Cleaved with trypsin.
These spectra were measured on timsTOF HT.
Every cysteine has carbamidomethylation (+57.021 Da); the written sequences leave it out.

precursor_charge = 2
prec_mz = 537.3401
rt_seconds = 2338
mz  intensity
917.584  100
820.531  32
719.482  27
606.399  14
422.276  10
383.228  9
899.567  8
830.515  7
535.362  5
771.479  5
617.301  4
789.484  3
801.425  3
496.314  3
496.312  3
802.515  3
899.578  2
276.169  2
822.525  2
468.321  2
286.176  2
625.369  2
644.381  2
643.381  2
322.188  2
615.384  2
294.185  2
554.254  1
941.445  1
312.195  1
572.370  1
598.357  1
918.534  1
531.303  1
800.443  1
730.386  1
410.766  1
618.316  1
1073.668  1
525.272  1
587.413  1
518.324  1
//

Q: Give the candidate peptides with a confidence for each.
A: GVPTLAIFKK (99%)

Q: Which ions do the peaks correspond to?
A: y3 = 422.276 | y4 = 535.362 | y5 = 606.399 | y6 = 719.482 | y7 = 820.531 | y7²⁺ = 410.766 | y8 = 917.584 | y7-H2O = 802.515 | y8-H2O = 899.567 | precursor = 1073.668 | FK internal = 276.169 | TLA internal = 286.176 | PTL internal = 312.195 | PTLA internal = 383.228 | PTLAI internal = 496.314 | PTLAIF internal = 643.381

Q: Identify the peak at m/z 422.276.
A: The peak at m/z 422.276 belongs to y3, i.e. the last 3 residues (FKK), charge 1+.